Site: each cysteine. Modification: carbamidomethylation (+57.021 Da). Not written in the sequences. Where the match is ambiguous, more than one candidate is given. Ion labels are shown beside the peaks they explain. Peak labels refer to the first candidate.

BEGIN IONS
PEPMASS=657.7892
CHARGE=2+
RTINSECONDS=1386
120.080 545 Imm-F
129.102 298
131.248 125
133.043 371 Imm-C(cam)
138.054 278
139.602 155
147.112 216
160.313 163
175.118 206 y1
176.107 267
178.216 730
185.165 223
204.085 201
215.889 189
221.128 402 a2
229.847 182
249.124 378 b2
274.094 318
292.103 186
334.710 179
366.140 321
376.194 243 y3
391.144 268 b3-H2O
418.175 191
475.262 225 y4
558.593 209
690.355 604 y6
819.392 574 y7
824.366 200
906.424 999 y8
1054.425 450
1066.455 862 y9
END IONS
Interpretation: FTCSESQVNSR
Confidence: almost certain, 99%
PTMs: only the fixed ones | Elemental formula: C52H83N17O21S | Calculated monoisotopic mass: 1313.5670 Da | Intensity explained: 53% | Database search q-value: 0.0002 | Organism: Homo sapiens | Measured neutral mass: 1313.564 Da

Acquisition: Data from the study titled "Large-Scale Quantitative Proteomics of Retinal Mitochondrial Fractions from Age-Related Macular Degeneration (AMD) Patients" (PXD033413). The sample material stems from Homo sapiens. The sample: material: retinal pigment epithelium, organelle-enriched fraction; clinical group: no AMD (Minnesota Grading System stage 1). Protease: trypsin. The experiment used Orbitrap Fusion Lumos as its mass spectrometer.